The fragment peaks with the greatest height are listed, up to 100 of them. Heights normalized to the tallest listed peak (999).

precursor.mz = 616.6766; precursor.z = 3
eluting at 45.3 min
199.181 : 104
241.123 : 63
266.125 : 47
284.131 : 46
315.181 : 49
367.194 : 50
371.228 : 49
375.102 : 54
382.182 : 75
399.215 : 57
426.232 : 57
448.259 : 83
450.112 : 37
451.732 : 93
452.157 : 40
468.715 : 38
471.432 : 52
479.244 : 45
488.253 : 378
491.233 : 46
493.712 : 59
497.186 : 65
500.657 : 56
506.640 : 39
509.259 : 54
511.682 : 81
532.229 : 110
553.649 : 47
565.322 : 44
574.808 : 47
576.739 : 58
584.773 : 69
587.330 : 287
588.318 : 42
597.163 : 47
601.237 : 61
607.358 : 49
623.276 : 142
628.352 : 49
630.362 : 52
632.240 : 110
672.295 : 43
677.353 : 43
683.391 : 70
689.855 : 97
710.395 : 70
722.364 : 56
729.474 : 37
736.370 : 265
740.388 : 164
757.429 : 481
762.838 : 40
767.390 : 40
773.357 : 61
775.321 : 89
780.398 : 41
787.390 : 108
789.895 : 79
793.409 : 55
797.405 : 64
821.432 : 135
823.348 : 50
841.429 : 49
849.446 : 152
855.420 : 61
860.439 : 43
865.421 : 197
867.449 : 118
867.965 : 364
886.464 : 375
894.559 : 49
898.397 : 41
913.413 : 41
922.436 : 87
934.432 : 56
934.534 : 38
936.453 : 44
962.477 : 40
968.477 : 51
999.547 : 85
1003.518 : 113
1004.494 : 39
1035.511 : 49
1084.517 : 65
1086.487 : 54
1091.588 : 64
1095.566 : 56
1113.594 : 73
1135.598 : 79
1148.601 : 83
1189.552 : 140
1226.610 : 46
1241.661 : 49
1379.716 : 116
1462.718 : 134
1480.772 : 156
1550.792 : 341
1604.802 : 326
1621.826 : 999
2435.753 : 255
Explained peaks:
  488.253 y4
  587.330 y5 +V
  757.429 y7 +GL
  886.464 y8 +E
  999.547 y9 +L
  1113.594 y10 +N
  1241.661 y11 +Q
  689.855 y12++ +H
  740.388 y13++ +T
  1550.792 y14 +A
  1621.826 y15 +A
  867.965 y16++ +I
  607.358 b6
  849.446 b8 +QN
  1091.588 b10 +LE
  1148.601 b11 +G
  574.808 b11++
  683.391 y6-NH3
  1462.718 y13-NH3
  767.390 y14-NH3++
  1604.802 y15-NH3
  199.181 a2
  266.125 internal-HQ
Peptide candidates:
#1 IIAATHQNLEGLVQQGR (almost certain)
PTMs: none
Molecular formula: C79H134N26O25
Calculated monoisotopic mass: 1847.0013 Da
Cleavages seen: 13 of 16
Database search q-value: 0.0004
Observed mass: 1847.008 Da
Order not fixed by the main ion series: Q14-R17

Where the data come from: Digestion: trypsin. The peptides were measured on timsTOF Pro.